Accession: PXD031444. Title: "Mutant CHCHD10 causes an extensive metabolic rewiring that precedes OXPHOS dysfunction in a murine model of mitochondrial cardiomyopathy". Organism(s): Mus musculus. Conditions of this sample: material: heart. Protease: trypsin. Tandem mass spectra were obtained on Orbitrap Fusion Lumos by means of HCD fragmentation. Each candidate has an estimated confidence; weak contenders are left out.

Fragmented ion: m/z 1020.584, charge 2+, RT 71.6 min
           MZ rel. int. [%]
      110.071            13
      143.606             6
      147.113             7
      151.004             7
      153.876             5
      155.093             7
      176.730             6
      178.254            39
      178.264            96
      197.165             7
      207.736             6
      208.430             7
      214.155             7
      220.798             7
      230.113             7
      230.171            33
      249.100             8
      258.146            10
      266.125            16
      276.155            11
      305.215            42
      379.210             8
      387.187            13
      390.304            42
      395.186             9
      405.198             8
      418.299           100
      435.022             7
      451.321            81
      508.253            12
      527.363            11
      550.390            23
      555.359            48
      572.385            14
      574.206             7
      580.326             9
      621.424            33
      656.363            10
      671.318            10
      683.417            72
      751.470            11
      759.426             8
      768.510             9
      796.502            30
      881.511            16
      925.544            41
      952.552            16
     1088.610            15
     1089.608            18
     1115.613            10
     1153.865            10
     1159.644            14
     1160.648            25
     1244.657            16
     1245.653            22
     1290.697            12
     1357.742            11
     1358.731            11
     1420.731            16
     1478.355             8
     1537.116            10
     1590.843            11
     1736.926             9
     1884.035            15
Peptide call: (tmtpro)-IHQIEYAMEAVK(tmtpro) [very likely, 90%]
Molecular formula: C80[13C]14H152N18[15N]4O25S | Monoisotopic mass: 2039.1371 Da | Bond coverage: 11 of 11 | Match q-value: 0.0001 | Measured neutral mass: 2039.153 Da | Residues the ladder does not order: none
Matched peaks: 451.321 y1, 550.390 y2, 621.424 y3, 881.511 y5, 952.552 y6, 1115.613 y7, 1244.657 y8, 1357.742 y9, 418.299 b1, 555.359 b2, 683.417 b3, 796.502 b4, 925.544 b5, 1088.610 b6, 1159.644 b7, 580.326 b7++, 1290.697 b8, 390.304 a1, 527.363 a2, 768.510 a4, 266.125 int. HQ, 379.210 int. HQI, 508.253 int. HQIE, 110.071 immonium H, 305.215 intact tag, 1089.608 b6 iso1, 1245.653 y8 iso1